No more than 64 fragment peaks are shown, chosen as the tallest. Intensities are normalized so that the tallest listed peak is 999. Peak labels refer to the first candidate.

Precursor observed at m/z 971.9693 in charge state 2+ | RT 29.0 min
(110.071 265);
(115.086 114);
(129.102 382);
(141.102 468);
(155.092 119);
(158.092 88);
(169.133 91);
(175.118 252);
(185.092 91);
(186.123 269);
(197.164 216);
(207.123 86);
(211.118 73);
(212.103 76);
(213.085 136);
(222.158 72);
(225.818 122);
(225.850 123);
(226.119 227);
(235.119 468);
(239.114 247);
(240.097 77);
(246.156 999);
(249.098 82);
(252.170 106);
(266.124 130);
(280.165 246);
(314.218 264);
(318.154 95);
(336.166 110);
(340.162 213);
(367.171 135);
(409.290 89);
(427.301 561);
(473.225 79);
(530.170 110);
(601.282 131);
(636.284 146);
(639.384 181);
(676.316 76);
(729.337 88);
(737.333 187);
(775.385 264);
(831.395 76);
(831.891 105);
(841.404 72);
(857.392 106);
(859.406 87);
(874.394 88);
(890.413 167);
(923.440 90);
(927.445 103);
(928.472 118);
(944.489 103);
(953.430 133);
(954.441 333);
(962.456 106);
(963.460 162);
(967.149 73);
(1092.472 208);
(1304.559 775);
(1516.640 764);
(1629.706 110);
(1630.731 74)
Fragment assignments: y1-17 158.09, y1 175.12, internal PD-28 185.09, internal PD 213.09, y2 246.16, b2 314.22, b3-18 409.29, b3 427.30, internal PDSDD 530.17, b5 639.38, y6 676.32, y7 775.39, y8 890.41, prec-17^2+ 963.46, y10 1092.47, y12 1304.56, y14 1516.64, y15 1629.71
Candidate: KK(+57.02)IPDPDSDDVSEVDAR (weak, 45%); else (+57.02)-KKIPDPDSDDVSEVDAR (very weak, 25%); else K(+57.02)KIPDPDSDDVSEVDAR (very weak, 20%)
Positional isomers that this scan does not fully resolve.
Protein match: SWI/SNF-related matrix-associated actin-dependent regulator of chromatin subfamily A member 4 (SMARCA4, P51532); Protein's organism: Homo sapiens

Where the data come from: The analysed material came from Homo sapiens. Experimental condition: strain: Expi293F; material: purified recombinant PBAF complex bound to acetylated nucleosome; treatment: DSS cross-linking with ADP-BeF3. Digestion: trypsin. MS/MS on Q Exactive, fragmentation by HCD.